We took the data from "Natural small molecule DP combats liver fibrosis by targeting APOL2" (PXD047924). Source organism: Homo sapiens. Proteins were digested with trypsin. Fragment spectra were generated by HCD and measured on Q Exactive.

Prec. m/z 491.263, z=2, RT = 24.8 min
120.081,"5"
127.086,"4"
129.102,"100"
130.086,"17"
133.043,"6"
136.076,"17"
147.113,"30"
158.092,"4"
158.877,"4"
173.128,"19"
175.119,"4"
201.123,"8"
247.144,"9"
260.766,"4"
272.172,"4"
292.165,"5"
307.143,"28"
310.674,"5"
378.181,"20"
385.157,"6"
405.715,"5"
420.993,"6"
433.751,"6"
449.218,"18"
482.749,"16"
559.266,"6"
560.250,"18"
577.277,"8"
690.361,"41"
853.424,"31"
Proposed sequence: KYIQAAC[+57.0215]K - 99%
Chemical formula: C43H72N12O12S | Calculated monoisotopic mass: 980.5113 Da | Explained intensity: 78% | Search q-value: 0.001 | Neutral mass: 980.511 Da | Termini: one end was not made by the enzyme | Order not shown by the fragments: none
Ions assigned:
129.10 → y(1)-H2O
130.09 → y(1)-NH3
133.04 → immonium C(cam)
136.08 → immonium Y
147.11 → y(1)
292.17 → b(2)
307.14 → y(2)
378.18 → y(3)
449.22 → y(4)
482.75 → prec-NH3(2+)
560.25 → y(5)-NH3
577.28 → y(5)
690.36 → y(6)
853.42 → y(7)